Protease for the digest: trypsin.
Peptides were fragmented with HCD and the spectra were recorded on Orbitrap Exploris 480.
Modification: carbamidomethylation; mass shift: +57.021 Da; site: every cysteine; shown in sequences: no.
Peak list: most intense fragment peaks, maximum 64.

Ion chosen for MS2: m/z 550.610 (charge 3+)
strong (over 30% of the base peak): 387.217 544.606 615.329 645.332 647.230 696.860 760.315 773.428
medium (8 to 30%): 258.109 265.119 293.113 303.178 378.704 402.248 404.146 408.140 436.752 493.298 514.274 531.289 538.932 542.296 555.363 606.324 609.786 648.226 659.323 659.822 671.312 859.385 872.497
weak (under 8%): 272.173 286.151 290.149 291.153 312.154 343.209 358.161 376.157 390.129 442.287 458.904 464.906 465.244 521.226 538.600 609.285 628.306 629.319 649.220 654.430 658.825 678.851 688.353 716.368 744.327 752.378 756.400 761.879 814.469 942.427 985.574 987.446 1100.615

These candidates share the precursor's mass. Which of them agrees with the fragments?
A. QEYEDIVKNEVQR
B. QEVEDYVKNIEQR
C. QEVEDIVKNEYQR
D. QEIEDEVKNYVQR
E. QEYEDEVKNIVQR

QEYEDIVKNEVQR (A). Count of matched b and y ions: 14 for A, 3 for B, 3 for C, 4 for D and 8 for E.

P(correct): 99%
Peak annotations: b_2+ at 258.11; internal EY-CO at 265.12; y_2-NH3+ at 286.15; internal EY at 293.11; y_2+ at 303.18; internal EDI at 358.16; y_6-NH3++ at 378.70; y_6++ at 387.22; internal YED-H2O at 390.13; y_3+ at 402.25; b_3-NH3+ at 404.15; internal YED at 408.14; y_7++ at 436.75; y_8++ at 493.30; internal YEDI at 521.23; y_4+ at 531.29; y_9-NH3++ at 542.30; p-H2O+++ at 544.61; y_10-H2O++ at 606.32; y_10++ at 615.33; y_5-NH3+ at 628.31; y_5+ at 645.33; b_5-H2O+ at 647.23; y_11-NH3++ at 688.35; y_11++ at 696.86; y_12-H2O++ at 752.38; y_6-NH3+ at 756.40; b_6-H2O+ at 760.32; y_6+ at 773.43; b_7-H2O+ at 859.39; y_7+ at 872.50; y_8+ at 985.57; y_9+ at 1100.62